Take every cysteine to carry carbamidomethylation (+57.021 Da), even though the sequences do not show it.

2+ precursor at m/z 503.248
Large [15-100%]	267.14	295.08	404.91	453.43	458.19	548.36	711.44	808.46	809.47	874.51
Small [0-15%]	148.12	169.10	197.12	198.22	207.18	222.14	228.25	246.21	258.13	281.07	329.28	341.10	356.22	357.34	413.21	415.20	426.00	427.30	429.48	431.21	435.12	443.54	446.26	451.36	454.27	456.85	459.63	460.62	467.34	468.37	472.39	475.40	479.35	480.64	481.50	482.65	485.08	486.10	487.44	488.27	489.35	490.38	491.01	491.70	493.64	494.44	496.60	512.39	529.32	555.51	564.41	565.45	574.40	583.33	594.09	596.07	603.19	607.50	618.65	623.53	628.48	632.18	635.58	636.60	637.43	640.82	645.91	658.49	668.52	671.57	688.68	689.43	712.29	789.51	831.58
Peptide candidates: {"MYYPYLR": "good, 95%"}
Matched intensity: 47% | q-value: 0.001 | Neutral mass: 1004.481 Da | Order not shown by the fragments: Y5-R7
Peaks accounted for: [(267.14, "a(2)"), (295.08, "b(2)"), (356.22, "y(5)^2+"), (451.36, "y(3)"), (458.19, "b(3)"), (494.44, "parent-H2O^2+"), (548.36, "y(4)"), (711.44, "y(5)"), (712.29, "y(5) isotope"), (874.51, "y(6)")]

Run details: The sample analysed here came from Staphylococcus aureus subsp. aureus str. Newman. Protease for the digest: trypsin. The fragmentation method was CID. Expect fragment mass errors of up to 0.5 m/z.